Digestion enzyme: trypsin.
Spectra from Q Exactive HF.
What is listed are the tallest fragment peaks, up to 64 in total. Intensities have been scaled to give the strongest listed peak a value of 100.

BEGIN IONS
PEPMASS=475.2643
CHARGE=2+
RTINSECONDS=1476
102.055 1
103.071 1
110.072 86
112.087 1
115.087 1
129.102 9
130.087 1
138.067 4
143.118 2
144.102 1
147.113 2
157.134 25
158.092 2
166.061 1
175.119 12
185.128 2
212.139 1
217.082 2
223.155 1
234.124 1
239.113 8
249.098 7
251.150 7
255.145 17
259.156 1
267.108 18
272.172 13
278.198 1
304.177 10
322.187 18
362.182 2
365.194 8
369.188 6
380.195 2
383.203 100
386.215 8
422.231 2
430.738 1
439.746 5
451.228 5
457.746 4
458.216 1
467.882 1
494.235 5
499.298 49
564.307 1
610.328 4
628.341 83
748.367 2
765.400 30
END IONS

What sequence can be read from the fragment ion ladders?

At charge 2+, a precursor m/z of 475.2643 gives a neutral mass of 948.514 Da.

y series from the C-terminal end, starting value H2O + H+ (19.018):
y1 175.119: +156.101 = R
y2 272.172: +97.053 = P
y3 386.215: +114.043 = N
y4 499.298: +113.083 = L/I
y5 628.341: +129.043 = E
y6 765.400: +137.059 = H
Subtracting the last y ion from MH+: 184.12 = a gap (could be A + L/I, in either order)

b series (read from the N-terminus; start 1.007, a proton):
b2 185.128: +184.121 = a gap (could be A + L/I, in either order)
b3 322.187: +137.059 = H
b4 451.228: +129.041 = E

Result: [184.121 Da]HELNPR, incomplete where a mass is shown. Read L as L or I.

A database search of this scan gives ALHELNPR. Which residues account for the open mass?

- AL: calculated 184.121, observed 184.121
Peptide mass: 948.514 Da (calculated).

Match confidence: almost certain
Peak identities: y1 +R at 175.119; y2 +P at 272.172; y3 +N at 386.215; y4 +L at 499.298; y5 +E at 628.341; y6 +H at 765.400; y6++ at 383.203; y7++ +L at 439.746; b2 +AL at 185.128; b3 +H at 322.187; b4 +E at 451.228; y1-NH3 at 158.092; y2-NH3 at 255.145; y3-NH3 at 369.188; y5-H2O at 610.328; y6-NH3 at 748.367; y7-H2O++ at 430.738; b3-H2O at 304.177; a2 at 157.134; internal-LH-CO at 223.155; internal-HE-CO at 239.113; internal-HE-H2O at 249.098; internal-LH at 251.150; internal-HE at 267.108; internal-LHE-H2O at 362.182; internal-LHE at 380.195; internal-HELN at 494.235; immonium E at 102.055; immonium H at 110.072; immonium R-NH3 at 112.087